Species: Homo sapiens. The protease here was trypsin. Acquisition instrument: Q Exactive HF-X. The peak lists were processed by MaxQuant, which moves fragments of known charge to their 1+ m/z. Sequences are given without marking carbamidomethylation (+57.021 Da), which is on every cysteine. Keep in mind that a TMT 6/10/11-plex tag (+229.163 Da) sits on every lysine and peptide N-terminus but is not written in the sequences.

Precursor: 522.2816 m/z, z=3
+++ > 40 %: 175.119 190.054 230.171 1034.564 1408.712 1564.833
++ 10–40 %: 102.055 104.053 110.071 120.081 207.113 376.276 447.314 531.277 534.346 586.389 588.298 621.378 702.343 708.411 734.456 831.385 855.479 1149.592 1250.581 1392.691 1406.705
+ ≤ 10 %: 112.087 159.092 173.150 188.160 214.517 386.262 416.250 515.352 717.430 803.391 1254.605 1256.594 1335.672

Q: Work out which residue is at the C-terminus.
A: Arginine (R).

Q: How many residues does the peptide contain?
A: Residue count: 9.

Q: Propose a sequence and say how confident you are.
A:
* WDGNEMAKR (confidence 0.99)

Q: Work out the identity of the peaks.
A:
* 175.119 = y1
* 734.456 = y4
* 1034.564 = y7
* 1149.592 = y8
* 416.250 = b1
* 531.277 = b2
* 588.298 = b3
* 702.343 = b4
* 831.385 = b5
* 515.352 = y2-NH3
* 586.389 = y3-NH3
* 717.430 = y4-NH3
* 803.391 = a5
* 1564.833 = precursor
* 102.055 = imm E
* 104.053 = imm M
* 112.087 = imm R-NH3
* 159.092 = imm W
* 230.171 = intact tag

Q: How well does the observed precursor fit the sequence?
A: The error is -0.2 ppm, given a calculated m/z of 522.2817.

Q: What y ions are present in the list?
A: y1, y4, y7 and y8.

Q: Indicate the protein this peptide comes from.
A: BRISC and BRCA1-A complex member 2 (BABAM2, Q9NXR7), residues 353 to 361.